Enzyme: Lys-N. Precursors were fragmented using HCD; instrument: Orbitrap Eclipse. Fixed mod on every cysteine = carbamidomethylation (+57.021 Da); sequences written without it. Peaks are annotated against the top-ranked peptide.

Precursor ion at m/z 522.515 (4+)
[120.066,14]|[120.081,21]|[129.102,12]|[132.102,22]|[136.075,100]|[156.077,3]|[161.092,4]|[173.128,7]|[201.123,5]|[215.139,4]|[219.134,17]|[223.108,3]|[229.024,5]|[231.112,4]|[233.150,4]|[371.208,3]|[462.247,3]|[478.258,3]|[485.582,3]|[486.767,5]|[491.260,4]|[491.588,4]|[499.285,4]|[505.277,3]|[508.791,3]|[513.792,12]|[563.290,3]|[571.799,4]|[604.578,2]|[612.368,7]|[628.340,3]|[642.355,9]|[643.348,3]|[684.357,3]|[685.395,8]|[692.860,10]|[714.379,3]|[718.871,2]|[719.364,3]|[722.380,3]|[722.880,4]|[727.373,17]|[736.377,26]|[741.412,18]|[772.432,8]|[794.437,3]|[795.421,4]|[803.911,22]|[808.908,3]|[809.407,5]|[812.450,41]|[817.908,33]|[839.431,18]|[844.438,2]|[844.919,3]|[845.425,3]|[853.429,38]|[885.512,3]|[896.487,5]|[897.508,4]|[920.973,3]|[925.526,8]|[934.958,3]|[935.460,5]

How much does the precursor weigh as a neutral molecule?
Using (m/z − 1.00728) × 4, the mass is 2086.031 Da.

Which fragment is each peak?
132.102 y1; 219.134 y2; 642.355 b5; 571.799 b9^2; 628.340 b10^2; 692.860 b11^2; 462.247 b11^3; 736.377 b12^2; 817.908 b13^2; 853.429 b14^2; 934.958 b15^2; 201.123 y2-H2O; 563.290 b9-NH3^2; 727.373 b12-H2O^2; 808.908 b13-H2O^2; 844.919 b14-NH3^2; 136.075 immonium Y; 809.407 b13-H2O^2 iso1; 845.425 b14-NH3^2 iso1; 935.460 b15^2 iso1

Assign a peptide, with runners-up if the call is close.
1. KERIDTRNELESYAYSL | 0.99

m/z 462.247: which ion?
The identity of the m/z 462.247 peak is b11^3: the first 11 residues (KERIDTRNELE), charge 3+.

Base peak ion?
The peak at m/z 136.075 is immonium Y: the immonium ion of tyrosine.

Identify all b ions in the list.
b5, b9, b10, b11, b12, b13, b14 and b15.